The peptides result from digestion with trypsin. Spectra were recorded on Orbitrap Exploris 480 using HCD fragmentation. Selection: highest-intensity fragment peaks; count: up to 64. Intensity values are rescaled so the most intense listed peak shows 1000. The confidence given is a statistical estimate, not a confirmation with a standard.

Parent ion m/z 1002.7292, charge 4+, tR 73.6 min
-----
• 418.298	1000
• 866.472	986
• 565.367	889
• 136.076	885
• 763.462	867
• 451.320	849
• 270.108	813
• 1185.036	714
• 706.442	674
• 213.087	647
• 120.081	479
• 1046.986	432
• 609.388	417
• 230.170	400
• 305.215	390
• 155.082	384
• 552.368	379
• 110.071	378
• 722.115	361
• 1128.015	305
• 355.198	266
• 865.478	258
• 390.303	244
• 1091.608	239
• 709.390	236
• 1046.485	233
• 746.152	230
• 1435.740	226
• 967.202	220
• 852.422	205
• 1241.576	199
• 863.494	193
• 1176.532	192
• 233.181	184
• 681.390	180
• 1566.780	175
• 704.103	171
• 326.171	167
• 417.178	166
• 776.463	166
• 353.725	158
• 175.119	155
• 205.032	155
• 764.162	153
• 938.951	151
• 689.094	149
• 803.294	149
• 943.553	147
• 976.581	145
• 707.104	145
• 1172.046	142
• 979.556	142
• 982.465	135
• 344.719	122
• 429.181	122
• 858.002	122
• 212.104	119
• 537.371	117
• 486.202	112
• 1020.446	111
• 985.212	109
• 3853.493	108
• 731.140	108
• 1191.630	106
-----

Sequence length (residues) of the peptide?
A total of 31 residues.

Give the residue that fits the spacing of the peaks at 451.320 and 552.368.
Gap of 101.048 observed, consistent with residue mass 101.048 for threonine (T).

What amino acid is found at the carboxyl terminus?
The residue is lysine (K).

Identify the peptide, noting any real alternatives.
[TMTpro]-LFPNSLDQTDMHGDSEYNIMFGPDICGPGTK[TMTpro]
ID confidence: 99%

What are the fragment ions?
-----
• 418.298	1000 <b1>
• 866.472	986 <y6>
• 565.367	889 <b2>
• 136.076	885 <Imm-Y>
• 763.462	867 <y5>
• 451.320	849 <y1>
• 270.108	813 <int(GPD)>
• 1185.036	714 <b18^2+>
• 706.442	674 <y4>
• 213.087	647 <int(PD)>
• 120.081	479 <Imm-F>
• 1046.986	432 <b16^2+ 13C>
• 609.388	417 <y3>
• 230.170	400 <?>
• 305.215	390 <tag ion>
• 155.082	384 <int(GP)>
• 552.368	379 <y2>
• 110.071	378 <Imm-H>
• 722.115	361 <?>
• 1128.015	305 <b17^2+>
• 355.198	266 <?>
• 865.478	258 <?>
• 390.303	244 <a1>
• 1091.608	239 <b7>
• 709.390	236 <?>
• 1046.485	233 <b16^2+>
• 746.152	230 <?>
• 1435.740	226 <b10>
• 967.202	220 <?>
• 852.422	205 <b12^2+>
• 1241.576	199 <b19^2+>
• 863.494	193 <b5>
• 1176.532	192 <b18-NH3^2+>
• 233.181	184 <?>
• 681.390	180 <?>
• 1566.780	175 <b11>
• 704.103	171 <?>
• 326.171	167 <int(PDI)>
• 417.178	166 <int(FGPD)>
• 776.463	166 <b4>
• 353.725	158 <y4^2+>
• 175.119	155 <?>
• 205.032	155 <?>
• 764.162	153 <?>
• 938.951	151 <?>
• 689.094	149 <?>
• 803.294	149 <?>
• 943.553	147 <?>
• 976.581	145 <b6>
• 707.104	145 <?>
• 1172.046	142 <?>
• 979.556	142 <y7>
• 982.465	135 <?>
• 344.719	122 <y4-H2O^2+>
• 429.181	122 <int(PDIC)>
• 858.002	122 <?>
• 212.104	119 <int(PN)>
• 537.371	117 <a2>
• 486.202	112 <int(PDICG)>
• 1020.446	111 <?>
• 985.212	109 <?>
• 3853.493	108 <?>
• 731.140	108 <?>
• 1191.630	106 <y9>
-----

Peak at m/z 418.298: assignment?
The identity of the m/z 418.298 peak is b1: the first residue (L), charge 1+.

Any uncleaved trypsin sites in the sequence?
None.